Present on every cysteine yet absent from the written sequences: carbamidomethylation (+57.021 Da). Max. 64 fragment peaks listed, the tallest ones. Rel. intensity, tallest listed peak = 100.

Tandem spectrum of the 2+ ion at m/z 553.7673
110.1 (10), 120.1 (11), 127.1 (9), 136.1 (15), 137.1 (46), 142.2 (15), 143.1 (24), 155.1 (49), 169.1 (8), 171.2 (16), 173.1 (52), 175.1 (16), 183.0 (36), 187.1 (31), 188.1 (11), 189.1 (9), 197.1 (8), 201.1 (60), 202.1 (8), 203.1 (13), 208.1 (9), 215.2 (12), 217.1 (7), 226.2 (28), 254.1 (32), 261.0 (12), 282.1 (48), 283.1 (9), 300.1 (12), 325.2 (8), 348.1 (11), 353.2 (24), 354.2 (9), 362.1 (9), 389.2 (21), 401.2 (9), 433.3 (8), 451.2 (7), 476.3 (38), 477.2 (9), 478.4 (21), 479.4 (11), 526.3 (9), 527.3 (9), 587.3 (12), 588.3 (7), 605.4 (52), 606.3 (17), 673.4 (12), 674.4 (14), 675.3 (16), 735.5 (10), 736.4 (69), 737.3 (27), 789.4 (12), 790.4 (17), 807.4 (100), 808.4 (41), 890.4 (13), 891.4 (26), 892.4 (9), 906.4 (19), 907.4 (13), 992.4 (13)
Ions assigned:
155.1 y_1 +K(+8.01)
226.2 y_2 +A
389.2 y_3 +Y
476.3 y_4 +S
605.4 y_5 +E
736.4 y_6 +M
807.4 y_7 +A
906.4 y_8 +V
201.1 b_2 +EA
300.1 b_3 +V
137.1 y_1-H2O
208.1 y_2-H2O
587.3 y_5-H2O
789.4 y_7-H2O
790.4 y_7-NH3
183.0 b_2-H2O
282.1 b_3-H2O
353.2 b_4-H2O
173.1 a_2
136.1 Y immonium
477.2 y_4 isotope
606.3 y_5 isotope
737.3 y_6 isotope
808.4 y_7 isotope
907.4 y_8 isotope
Potential peptides:
- EAVAMESYAK(+8.01): almost certain
Mods: a heavy SILAC label on K10; Error: -0.4 ppm; Bonds covered: 8 of 9; From protein: T-complex protein 1 subunit beta (CCT2, P78371)

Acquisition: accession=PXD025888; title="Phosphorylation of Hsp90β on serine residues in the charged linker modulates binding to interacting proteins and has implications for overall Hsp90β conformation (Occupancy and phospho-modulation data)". The sample was taken from Homo sapiens. The data come from Orbitrap Fusion. Low-resolution MS/MS; allow 0.5 m/z on fragment masses.